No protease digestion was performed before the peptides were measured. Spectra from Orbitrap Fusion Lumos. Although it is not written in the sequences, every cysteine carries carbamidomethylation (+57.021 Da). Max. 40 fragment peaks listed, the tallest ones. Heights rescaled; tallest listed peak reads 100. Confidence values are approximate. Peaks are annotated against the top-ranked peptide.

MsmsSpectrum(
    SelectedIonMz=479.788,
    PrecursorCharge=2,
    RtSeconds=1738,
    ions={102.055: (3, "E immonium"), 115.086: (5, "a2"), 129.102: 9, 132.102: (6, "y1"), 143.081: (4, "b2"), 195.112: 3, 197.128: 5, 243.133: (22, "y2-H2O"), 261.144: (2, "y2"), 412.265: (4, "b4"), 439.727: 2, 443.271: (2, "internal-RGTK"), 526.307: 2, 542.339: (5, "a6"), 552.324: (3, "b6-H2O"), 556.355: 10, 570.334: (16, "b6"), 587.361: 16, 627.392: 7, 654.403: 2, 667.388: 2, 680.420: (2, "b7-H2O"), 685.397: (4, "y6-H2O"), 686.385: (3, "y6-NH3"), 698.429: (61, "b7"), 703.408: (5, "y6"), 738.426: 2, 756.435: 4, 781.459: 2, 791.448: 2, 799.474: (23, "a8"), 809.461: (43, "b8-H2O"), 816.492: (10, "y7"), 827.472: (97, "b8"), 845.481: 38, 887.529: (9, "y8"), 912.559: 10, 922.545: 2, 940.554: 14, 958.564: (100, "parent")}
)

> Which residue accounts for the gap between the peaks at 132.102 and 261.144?
Observed difference: 129.042. Matching residue: glutamate (E). Residue mass: 129.043.

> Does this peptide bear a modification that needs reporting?
Nope.

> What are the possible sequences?
AAIRGTKEL (confidence 0.99)

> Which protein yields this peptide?
SPRY domain-containing SOCS box protein 3 (SPSB3, Q6PJ21, Homo sapiens), residues 136 to 144.

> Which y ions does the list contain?
y1, y2, y6, y7 and y8.

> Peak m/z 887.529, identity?
Assignment for m/z 887.529: y8, i.e. the last 8 residues (AIRGTKEL), charge 1+.

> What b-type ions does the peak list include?
b2, b4, b6, b7 and b8.